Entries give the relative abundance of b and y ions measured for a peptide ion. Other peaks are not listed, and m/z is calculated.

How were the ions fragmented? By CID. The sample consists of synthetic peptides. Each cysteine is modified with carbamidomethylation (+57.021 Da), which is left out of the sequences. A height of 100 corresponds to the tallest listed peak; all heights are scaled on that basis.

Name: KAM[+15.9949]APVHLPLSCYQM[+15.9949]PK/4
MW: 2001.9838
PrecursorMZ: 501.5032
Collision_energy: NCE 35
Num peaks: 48
147.113 1 y1
196.104 1 y3(2+)
200.139 1 b2
209.610 1 b4(2+)
244.166 10 y2
251.135 1 b7(3+)
258.136 1 b5(2+)
260.133 2 y4(2+)
307.670 1 b6(2+)
321.181 1 b9(3+)
341.665 18 y5(2+)
347.175 1 b3
358.876 6 b10(3+)
376.200 3 b7(2+)
387.886 16 b11(3+)
391.201 21 y3
418.212 2 b4
421.680 32 y6(2+)
432.742 9 b8(2+)
441.230 4 b12(3+)
465.196 40 y7(2+)
481.268 27 b9(2+)
495.584 8 b13(3+)
515.265 1 b5
519.260 60 y4
529.267 2 y13(3+)
537.810 88 b10(2+)
538.271 88 b14(3+)
552.946 1 y14(3+)
570.265 1 y9(2+)
581.326 53 b11(2+)
587.282 35 b15(3+)
614.333 2 b6
619.633 4 b16(3+)
626.807 1 y10(2+)
661.341 100 b12(2+)
682.323 70 y5
695.336 7 y11(2+)
742.873 11 b13(2+)
751.392 2 b7
793.397 1 y13(2+)
806.902 3 b14(2+)
842.354 9 y6
864.476 2 b8
902.433 1 y15(2+)
929.386 2 y7
961.529 1 b9
1074.613 1 b10

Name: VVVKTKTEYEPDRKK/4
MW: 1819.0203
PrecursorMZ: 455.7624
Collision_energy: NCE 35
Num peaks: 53
138.108 1 y2(2+)
144.441 1 y3(3+)
147.113 1 y1
199.144 8 b2
215.134 1 y5(3+)
216.158 4 y3(2+)
258.149 1 y6(3+)
275.208 1 y2
295.852 1 b8(3+)
298.213 1 b3
312.503 1 y7(3+)
322.198 9 y5(2+)
328.229 1 b6(2+)
350.206 1 b9(3+)
355.517 1 y8(3+)
378.753 1 b7(2+)
386.719 1 y6(2+)
389.200 2 y9(3+)
393.220 1 b10(3+)
425.571 1 b11(3+)
431.309 4 y3
431.898 1 y10(3+)
443.274 1 b8(2+)
463.914 1 b12(3+)
465.581 1 y11(3+)
468.251 3 y7(2+)
508.279 7 y12(3+)
515.947 1 b13(3+)
527.355 1 b5
532.772 3 y8(2+)
541.302 100 y13(3+)
546.336 1 y4
558.646 14 b14(3+)
574.325 29 y14(3+)
583.296 2 y9(2+)
589.327 5 b10(2+)
643.389 3 y5
647.344 1 y10(2+)
655.450 3 b6
695.367 9 b12(2+)
697.867 9 y11(2+)
756.498 1 b7
761.915 2 y12(2+)
772.431 1 y6
773.417 1 b13(2+)
837.465 1 b14(2+)
885.540 1 b8
935.495 1 y7
1048.604 1 b9
1064.537 1 y8
1165.585 1 y9
1177.646 1 b10
1293.680 1 y10

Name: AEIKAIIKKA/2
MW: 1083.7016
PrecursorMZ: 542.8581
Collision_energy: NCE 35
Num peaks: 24
201.087 11 b2
218.150 17 y2
257.155 4 b5(2+)
314.171 4 b3
322.229 1 y6(2+)
346.245 8 y3
370.239 2 b7(2+)
386.276 4 y7(2+)
434.287 2 b8(2+)
442.266 3 b4
442.818 52 y8(2+)
459.329 6 y4
498.334 100 b9(2+)
507.340 19 y9(2+)
513.303 10 b5
572.413 7 y5
626.387 19 b6
643.450 25 y6
739.471 33 b7
771.545 13 y7
867.566 22 b8
884.629 6 y8
995.661 1 b9
1013.672 1 y9

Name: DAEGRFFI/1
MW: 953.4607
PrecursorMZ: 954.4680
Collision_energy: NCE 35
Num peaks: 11
279.170 1 y2
316.114 1 b3
373.135 1 b4
426.239 1 y3
529.237 6 b5
582.340 1 y4
639.361 38 y5
676.305 2 b6
768.404 2 y6
823.373 5 b7
839.441 100 y7

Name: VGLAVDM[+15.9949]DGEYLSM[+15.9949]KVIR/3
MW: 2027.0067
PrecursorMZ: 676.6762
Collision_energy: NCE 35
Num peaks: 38
194.139 1 y3(2+)
258.187 1 y4(2+)
270.181 4 b3
288.203 1 y2
331.705 1 y5(2+)
341.218 9 b4
375.221 1 y6(2+)
387.271 1 y3
440.287 6 b5
513.294 4 y8(2+)
515.366 1 y4
555.314 2 b6
577.816 2 y9(2+)
606.326 7 y10(2+)
662.402 5 y5
663.840 4 y11(2+)
702.349 1 b7
737.357 14 y12(2+)
749.434 2 y6
794.871 86 y13(2+)
817.376 1 b8
821.379 1 b15(2+)
844.405 100 y14(2+)
862.518 1 y7
870.913 2 b16(2+)
874.398 1 b9
879.924 89 y15(2+)
927.455 2 b17(2+)
936.466 11 y16(2+)
964.976 21 y17(2+)
1003.440 1 b10
1025.581 1 y8
1154.624 1 y9
1166.503 1 b11
1211.645 1 y10
1279.588 1 b12
1326.672 1 y11
1641.750 1 b15

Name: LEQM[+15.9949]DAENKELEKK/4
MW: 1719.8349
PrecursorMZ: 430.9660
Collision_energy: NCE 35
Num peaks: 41
135.422 1 y3(3+)
138.108 2 y2(2+)
147.113 4 y1
173.116 1 y4(3+)
202.629 1 y3(2+)
216.131 4 y5(3+)
243.134 40 b2
259.171 17 y4(2+)
275.208 15 y2
296.843 6 y7(3+)
323.692 1 y5(2+)
339.857 3 y8(3+)
363.536 100 y9(3+)
371.193 11 b3
387.740 6 y6(2+)
401.879 7 y10(3+)
404.250 8 y3
444.761 27 y7(2+)
450.891 5 y11(3+)
517.334 7 y4
518.228 10 b4
525.584 17 b13(3+)
536.591 21 y13(3+)
538.240 3 b9(2+)
602.314 27 y10(2+)
633.255 52 b5
646.377 4 y5
659.303 2 b11(2+)
675.832 12 y11(2+)
704.292 4 b6
723.824 3 b12(2+)
739.861 1 y12(2+)
774.472 1 y6
787.872 1 b13(2+)
804.383 1 y13(2+)
833.335 2 b7
888.515 1 y7
947.378 1 b8
1075.472 1 b9
1204.515 1 b10
1317.599 1 b11

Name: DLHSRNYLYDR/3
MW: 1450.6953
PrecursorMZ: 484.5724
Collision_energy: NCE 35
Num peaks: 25
175.119 14 y1
227.108 1 y3(2+)
229.118 4 b2
283.650 1 y4(2+)
290.146 3 y2
305.159 7 b5(2+)
362.180 10 b6(2+)
365.182 1 y5(2+)
366.177 17 b3
422.203 1 y6(2+)
443.712 37 b7(2+)
453.209 43 y3
500.254 32 y7(2+)
543.770 100 y8(2+)
566.293 21 y4
581.786 7 b9(2+)
609.310 2 b5
612.299 96 y9(2+)
639.299 17 b10(2+)
668.841 1 y10(2+)
723.353 4 b6
729.357 4 y5
843.400 2 y6
886.417 2 b7
999.501 1 y7

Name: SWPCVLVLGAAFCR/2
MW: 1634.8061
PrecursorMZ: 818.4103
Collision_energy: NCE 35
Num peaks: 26
274.119 2 b2
335.150 1 y2
371.171 1 b3
447.237 1 y8(2+)
482.218 8 y3
531.202 1 b4
553.255 8 y4
553.313 8 y10(2+)
624.292 8 y5
630.270 4 b5
633.328 1 y11(2+)
681.855 100 y12(2+)
743.354 4 b6
794.398 14 y7
842.423 5 b7
893.466 7 y8
955.507 9 b8
1006.550 7 y9
1012.528 3 b9
1083.566 4 b10
1105.619 2 y10
1154.603 3 b11
1265.649 1 y11
1301.671 1 b12
1362.702 7 y12
1461.702 1 b13

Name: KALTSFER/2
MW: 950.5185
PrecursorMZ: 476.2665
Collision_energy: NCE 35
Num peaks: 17
175.119 6 y1
200.139 5 b2
251.155 1 b5(2+)
304.162 1 y2
313.223 6 b3
320.158 1 y5(2+)
376.701 1 y6(2+)
389.211 1 b7(2+)
414.271 4 b4
451.230 5 y3
501.303 1 b5
538.262 18 y4
639.310 38 y5
648.372 1 b6
752.394 65 y6
777.414 10 b7
823.431 100 y7

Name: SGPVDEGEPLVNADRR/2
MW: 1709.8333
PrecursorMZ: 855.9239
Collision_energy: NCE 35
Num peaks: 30
331.220 18 y2
341.182 2 b4
446.247 1 y3
456.209 2 b5
470.770 16 y8(2+)
517.284 1 y4
535.291 1 y9(2+)
563.802 29 y10(2+)
585.251 1 b6
628.323 100 y11(2+)
631.327 3 y5
642.273 4 b7
685.837 3 y12(2+)
730.395 2 y6
735.371 5 y13(2+)
771.316 7 b8
783.897 9 y14(2+)
812.408 8 y15(2+)
868.368 1 b9
940.532 13 y8
981.452 4 b10
1069.575 1 y9
1080.521 8 b11
1126.596 3 y10
1194.564 2 b12
1255.639 1 y11
1265.601 2 b13
1370.666 1 y12
1380.628 16 b14
1536.729 3 b15

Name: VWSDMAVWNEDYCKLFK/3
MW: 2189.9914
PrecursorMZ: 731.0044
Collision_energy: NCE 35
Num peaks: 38
268.184 1 y4(2+)
286.155 5 b2
294.181 1 y2
348.199 1 y5(2+)
373.187 1 b3
407.265 1 y3
429.731 1 y6(2+)
487.244 1 y7(2+)
488.214 1 b4
535.360 1 y4
551.766 1 y8(2+)
608.787 1 y9(2+)
619.254 1 b5
690.292 1 b6
695.391 2 y5
701.827 3 y10(2+)
751.361 2 y11(2+)
786.879 5 y12(2+)
789.360 1 b7
852.400 4 y13(2+)
858.454 1 y6
892.874 1 b14(2+)
909.913 6 y14(2+)
949.416 1 b15(2+)
953.429 100 y15(2+)
973.481 1 y7
975.439 1 b8
1022.950 6 b16(2+)
1046.469 11 y16(2+)
1089.482 1 b9
1102.524 1 y8
1216.567 1 y9
1218.525 1 b10
1333.552 1 b11
1402.646 1 y10
1501.714 1 y11
1897.825 1 b15
1905.851 1 y15

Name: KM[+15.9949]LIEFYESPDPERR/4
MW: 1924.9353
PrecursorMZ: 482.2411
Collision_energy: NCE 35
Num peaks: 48
138.572 1 b2(2+)
166.114 1 y2(2+)
175.119 3 y1
195.114 1 b3(2+)
224.786 1 y5(3+)
230.635 1 y3(2+)
251.657 3 b4(2+)
257.137 4 y6(3+)
276.138 1 b2
279.161 23 y4(2+)
286.147 1 y7(3+)
316.178 16 b5(2+)
329.161 2 y8(3+)
331.220 3 y2
336.675 2 y5(2+)
383.516 54 y9(3+)
385.201 15 y6(2+)
389.712 18 b6(2+)
428.717 54 y7(2+)
432.539 84 y10(3+)
460.263 4 y3
471.244 47 b7(2+)
475.553 2 y11(3+)
493.239 100 y8(2+)
502.306 14 b4
513.248 2 y12(3+)
535.765 15 b8(2+)
557.315 5 y4
574.770 61 y9(2+)
579.281 10 b9(2+)
584.615 1 b14(3+)
599.954 2 y14(3+)
627.807 1 b10(2+)
631.348 43 b5
648.304 33 y10(2+)
672.342 1 y5
685.321 6 b11(2+)
712.826 7 y11(2+)
769.368 1 y12(2+)
769.395 1 y6
778.417 27 b6
798.369 1 b13(2+)
856.427 1 y7
876.419 1 b14(2+)
941.480 3 b7
985.470 1 y8
1070.523 1 b8
1157.555 1 b9

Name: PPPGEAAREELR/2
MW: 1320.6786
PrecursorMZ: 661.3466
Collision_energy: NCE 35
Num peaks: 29
195.113 1 b2
288.203 63 y2
292.166 1 b3
349.187 2 b4
388.706 1 b8(2+)
417.246 11 y3
422.735 3 y7(2+)
453.227 1 b9(2+)
478.230 9 b5
487.257 2 y8(2+)
515.767 2 y9(2+)
517.749 2 b10(2+)
546.288 7 y4
549.267 1 b6
564.294 58 y10(2+)
574.291 4 b11(2+)
612.820 100 y11(2+)
620.304 3 b7
702.389 1 y5
773.426 2 y6
776.405 4 b8
844.464 11 y7
905.448 15 b9
973.506 1 y8
1030.528 1 y9
1034.490 88 b10
1127.580 14 y10
1147.574 14 b11
1224.633 1 y11

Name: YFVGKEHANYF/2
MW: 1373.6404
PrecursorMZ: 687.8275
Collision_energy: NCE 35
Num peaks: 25
298.166 4 b5(2+)
311.139 34 b2
326.148 2 y5(2+)
329.150 12 y2
410.207 14 b3
431.216 7 b7(2+)
443.193 12 y3
467.229 8 b4
483.227 6 y8(2+)
514.230 8 y4
523.756 48 b9(2+)
532.762 48 y9(2+)
605.288 100 b10(2+)
606.296 21 y10(2+)
651.289 39 y5
724.366 6 b6
780.331 7 y6
861.425 24 b7
908.426 8 y7
932.462 20 b8
965.448 30 y8
1046.505 18 b9
1064.516 30 y9
1209.569 2 b10
1211.584 1 y10